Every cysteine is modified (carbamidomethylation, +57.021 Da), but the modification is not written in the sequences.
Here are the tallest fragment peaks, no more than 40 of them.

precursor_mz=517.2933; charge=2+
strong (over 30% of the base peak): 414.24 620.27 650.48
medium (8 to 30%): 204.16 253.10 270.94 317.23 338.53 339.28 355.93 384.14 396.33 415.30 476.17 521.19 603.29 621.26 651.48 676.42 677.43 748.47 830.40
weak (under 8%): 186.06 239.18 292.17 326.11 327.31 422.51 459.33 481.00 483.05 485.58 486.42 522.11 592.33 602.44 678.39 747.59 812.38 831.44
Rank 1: [Formyl]-AGNIHVPIGK - 0.85; or something else - 0.15
Chemical formula: C46H76N14O13
Calculated mass: 1032.5716 Da
Precursor mass error: +0.4 ppm
Bonds covered: 6 of 9
Source protein: Large ribosomal subunit protein uL1 (rplA, Q06797)
Location: 168-177
Organism: Bacillus subtilis
Precursor neutral mass: 1032.572 Da
Order not shown by the fragments: A1-N3, G9-K10
Peak annotations: y2 = 204.16, y3 = 317.23, y4 = 414.24, y6 = 650.48, b3 = 270.94, b4 = 384.14, b5 = 521.19, b6 = 620.27, b8 = 830.40, y2-H2O = 186.06, b3-H2O = 253.10, b6-NH3 = 603.29, b8-H2O = 812.38, a6 = 592.33, y4 iso1 = 415.30, b6 iso1 = 621.26, y6 iso1 = 651.48, b8 iso1 = 831.44

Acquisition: Sample source (organism): Bacillus subtilis subsp. subtilis str. 168. Conditions of this sample: strain: 168; material: cells; medium: LB; extract: anti-FLAG affinity pull-down, in-gel tryptic digest. Peptides were generated by digestion with trypsin. The measurements were made on Q Exactive Plus. MS2 resolution: low (0.5 m/z tolerance).